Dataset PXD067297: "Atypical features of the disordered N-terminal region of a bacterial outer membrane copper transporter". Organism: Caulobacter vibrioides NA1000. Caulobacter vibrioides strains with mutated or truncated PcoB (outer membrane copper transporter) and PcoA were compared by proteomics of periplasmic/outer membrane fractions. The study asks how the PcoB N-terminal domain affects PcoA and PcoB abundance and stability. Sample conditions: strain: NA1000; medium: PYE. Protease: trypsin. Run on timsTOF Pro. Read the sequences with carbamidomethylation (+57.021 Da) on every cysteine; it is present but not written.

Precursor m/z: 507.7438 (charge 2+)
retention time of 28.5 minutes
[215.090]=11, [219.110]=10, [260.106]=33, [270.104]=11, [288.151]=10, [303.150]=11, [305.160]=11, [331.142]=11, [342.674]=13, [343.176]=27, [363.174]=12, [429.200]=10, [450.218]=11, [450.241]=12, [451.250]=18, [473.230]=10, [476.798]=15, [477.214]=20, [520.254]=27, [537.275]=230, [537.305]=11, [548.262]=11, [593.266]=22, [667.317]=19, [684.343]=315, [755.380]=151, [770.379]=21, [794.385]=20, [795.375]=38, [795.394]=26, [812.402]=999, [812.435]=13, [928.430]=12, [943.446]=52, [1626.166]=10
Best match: AMGAFSQFR (very high, 99%)
PTMs: none
Chemical formula: C45H67N13O12S
Bond coverage: 6 of 8
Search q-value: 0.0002
Organism: Caulobacter vibrioides
Order not shown by the fragments: Q7-R9
Peak identities:
[215.090]=11 <?>, [219.110]=10 <internal AF>, [260.106]=33 <b3>, [270.104]=11 <?>, [288.151]=10 <?>, [303.150]=11 <?>, [305.160]=11 <y2-NH3>, [331.142]=11 <b4>, [342.674]=13 <y5^2+>, [343.176]=27 <?>, [363.174]=12 <?>, [429.200]=10 <?>, [450.218]=11 <?>, [450.241]=12 <y3>, [451.250]=18 <?>, [473.230]=10 <?>, [476.798]=15 <?>, [477.214]=20 <?>, [520.254]=27 <y4-NH3>, [537.275]=230 <y4>, [537.305]=11 <?>, [548.262]=11 <?>, [593.266]=22 <?>, [667.317]=19 <y5-NH3>, [684.343]=315 <y5>, [755.380]=151 <y6>, [770.379]=21 <?>, [794.385]=20 <y7-H2O>, [795.375]=38 <y7-NH3>, [795.394]=26 <?>, [812.402]=999 <y7>, [812.435]=13 <?>, [928.430]=12 <?>, [943.446]=52 <y8>, [1626.166]=10 <?>